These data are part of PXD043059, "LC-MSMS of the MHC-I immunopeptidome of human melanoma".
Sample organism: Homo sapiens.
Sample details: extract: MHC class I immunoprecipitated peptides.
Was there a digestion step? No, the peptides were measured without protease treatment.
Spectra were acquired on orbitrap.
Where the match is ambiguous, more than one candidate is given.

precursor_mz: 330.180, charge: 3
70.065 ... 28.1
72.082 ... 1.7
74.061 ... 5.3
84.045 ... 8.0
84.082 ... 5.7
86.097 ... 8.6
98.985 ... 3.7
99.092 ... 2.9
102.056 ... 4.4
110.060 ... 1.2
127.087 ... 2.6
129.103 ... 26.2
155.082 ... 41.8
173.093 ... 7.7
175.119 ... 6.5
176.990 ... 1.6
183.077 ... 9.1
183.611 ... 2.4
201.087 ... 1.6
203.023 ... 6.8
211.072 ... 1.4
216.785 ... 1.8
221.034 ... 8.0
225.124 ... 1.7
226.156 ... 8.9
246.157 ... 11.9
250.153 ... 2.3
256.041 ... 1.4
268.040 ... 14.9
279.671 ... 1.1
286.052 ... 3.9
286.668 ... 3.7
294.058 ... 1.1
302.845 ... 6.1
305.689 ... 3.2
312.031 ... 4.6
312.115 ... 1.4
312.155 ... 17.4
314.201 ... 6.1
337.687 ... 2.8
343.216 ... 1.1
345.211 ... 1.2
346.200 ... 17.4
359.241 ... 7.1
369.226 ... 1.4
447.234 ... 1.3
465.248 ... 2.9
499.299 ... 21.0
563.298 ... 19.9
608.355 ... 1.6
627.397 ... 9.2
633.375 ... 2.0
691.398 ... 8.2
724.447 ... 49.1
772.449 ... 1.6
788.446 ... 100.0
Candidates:
- EAPKGM(+15.99)LAR, probability 98%
Elemental formula: C41H73N13O13S
Calculated monoisotopic mass: 987.5172 Da
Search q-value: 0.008
Measured neutral mass: 987.518 Da
Order not fixed by the main ion series: E1-A2, G5-M6
What each peak is: 788.446 (y7+) | 724.447 (y7-CH4SO+) | 70.065 (P immonium) | 499.299 (y5-CH4SO+) | 563.298 (y5+) | 346.200 (y6++) | 246.157 (y2+) | 627.397 (y6-CH4SO+) | 183.077 (b2-H2O+) | 226.156 (internal-PK) | 86.097 (L/I immonium) | 691.398 (y6+) | 84.045 (E-H2O immonium) | 173.093 (a2+) | 359.241 (y3+) | 175.119 (y1+) | 314.201 (y6-CH4SO++) | 84.082 (K-NH3 immonium) | 102.056 (a1+) | 465.248 (b5-H2O+) | 337.687 (y6-NH3++) | 201.087 (b2+)